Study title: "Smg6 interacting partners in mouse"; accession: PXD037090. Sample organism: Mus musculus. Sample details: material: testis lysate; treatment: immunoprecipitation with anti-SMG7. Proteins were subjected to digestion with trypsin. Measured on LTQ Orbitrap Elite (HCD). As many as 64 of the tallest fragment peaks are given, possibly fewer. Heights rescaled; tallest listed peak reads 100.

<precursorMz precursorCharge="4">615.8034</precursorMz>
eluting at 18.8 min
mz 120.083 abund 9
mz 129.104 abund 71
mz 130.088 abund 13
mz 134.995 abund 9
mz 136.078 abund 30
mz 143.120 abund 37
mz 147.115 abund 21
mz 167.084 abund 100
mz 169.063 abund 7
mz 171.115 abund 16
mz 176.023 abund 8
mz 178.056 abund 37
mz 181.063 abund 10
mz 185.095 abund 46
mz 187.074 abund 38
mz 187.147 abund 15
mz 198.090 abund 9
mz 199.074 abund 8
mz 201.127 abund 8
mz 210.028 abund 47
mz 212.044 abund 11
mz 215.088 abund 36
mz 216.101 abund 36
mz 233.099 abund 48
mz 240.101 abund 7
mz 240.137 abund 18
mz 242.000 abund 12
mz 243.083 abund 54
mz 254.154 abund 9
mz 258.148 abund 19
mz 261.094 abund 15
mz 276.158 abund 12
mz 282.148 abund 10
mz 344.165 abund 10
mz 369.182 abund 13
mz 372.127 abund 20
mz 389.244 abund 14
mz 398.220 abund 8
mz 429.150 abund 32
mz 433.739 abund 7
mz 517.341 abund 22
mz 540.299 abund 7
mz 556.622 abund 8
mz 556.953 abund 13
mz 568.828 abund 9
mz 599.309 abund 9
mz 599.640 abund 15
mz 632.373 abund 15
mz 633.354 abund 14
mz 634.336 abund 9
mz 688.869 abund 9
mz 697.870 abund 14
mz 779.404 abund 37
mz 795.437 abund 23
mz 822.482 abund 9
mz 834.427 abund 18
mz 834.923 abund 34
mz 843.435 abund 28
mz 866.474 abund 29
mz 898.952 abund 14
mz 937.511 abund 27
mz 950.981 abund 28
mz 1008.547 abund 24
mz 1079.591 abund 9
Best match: EMEGLSQQYEEKAAAYDKLEK (confidence 90%)
Chemical formula: C106H166N26O39S | Calculated monoisotopic mass: 2459.1526 Da | Error: +12.9 ppm | Explained intensity: 64% | From protein: Myosin-11 (Myh11, O08638) | Protein positions: 1400-1420 | Neutral mass: 2459.184 Da | Order not fixed by the main ion series: E1-M2, E3-L5, S6-Q7
Explained peaks: 129.10: y1-H2O, 243.08: b2-H2O, 233.10: a2, 187.07: int. EG, 143.12: int. GL-CO, 779.40: y13^2, 216.10: int. SQ, 834.92: y14-NH3^2, 429.15: b4-H2O, 136.08: imm. Y, 866.47: y7, 950.98: y16^2, 843.44: y14^2, 937.51: y8, 1008.55: y9, 795.44: y6, 517.34: y4, 147.12: y1, 372.13: b3-H2O, 258.15: y2-H2O, 834.43: y14-H2O^2, 171.12: int. GL, 261.09: b2, 632.37: y5, 633.35: y11^2, 389.24: y3, 697.87: y12^2, 898.95: y15-NH3^2, 130.09: y1-NH3, 276.16: y2, 688.87: y12-H2O^2, 568.83: y10^2, 198.09: int. SQ-H2O, 201.13: int. LS, 398.22: y6^2, 433.74: y7^2, 169.06: int. EG-H2O